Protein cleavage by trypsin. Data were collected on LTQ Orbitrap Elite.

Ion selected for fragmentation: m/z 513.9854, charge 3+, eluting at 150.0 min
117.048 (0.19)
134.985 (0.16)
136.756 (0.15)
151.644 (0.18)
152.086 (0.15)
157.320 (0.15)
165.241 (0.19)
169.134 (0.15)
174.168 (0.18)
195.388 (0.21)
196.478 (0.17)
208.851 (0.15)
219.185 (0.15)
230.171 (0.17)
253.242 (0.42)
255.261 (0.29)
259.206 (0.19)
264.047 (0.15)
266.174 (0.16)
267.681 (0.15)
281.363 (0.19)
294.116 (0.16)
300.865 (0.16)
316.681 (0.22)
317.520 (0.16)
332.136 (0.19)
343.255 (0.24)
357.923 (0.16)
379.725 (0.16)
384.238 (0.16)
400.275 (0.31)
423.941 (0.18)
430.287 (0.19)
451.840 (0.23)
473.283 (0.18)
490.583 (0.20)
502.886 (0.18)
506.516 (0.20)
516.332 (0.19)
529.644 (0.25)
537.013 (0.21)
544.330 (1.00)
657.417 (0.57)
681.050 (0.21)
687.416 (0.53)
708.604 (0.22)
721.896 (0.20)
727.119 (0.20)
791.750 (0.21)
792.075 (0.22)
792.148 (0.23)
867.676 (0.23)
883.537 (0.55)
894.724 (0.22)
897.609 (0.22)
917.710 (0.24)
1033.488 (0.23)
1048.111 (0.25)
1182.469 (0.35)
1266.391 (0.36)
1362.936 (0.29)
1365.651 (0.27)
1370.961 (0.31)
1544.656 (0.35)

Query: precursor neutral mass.
By the relation M = (m/z − 1.00728) × 3, M is 1538.934 Da.

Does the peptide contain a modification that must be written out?
The answer is yes: a TMT 6/10/11-plex tag on the N-terminus.

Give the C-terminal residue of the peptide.
That is arginine (R).

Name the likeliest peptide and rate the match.
1. (tmt)-LSNIPVTIIQGR: near certain, 98%

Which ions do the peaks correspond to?
- tag ion, 230.171
- b1, 343.255
- b2, 430.287
- y4, 473.283
- a3, 516.332
- b3, 544.330
- b4, 657.417
- y6, 687.416
- y8, 883.537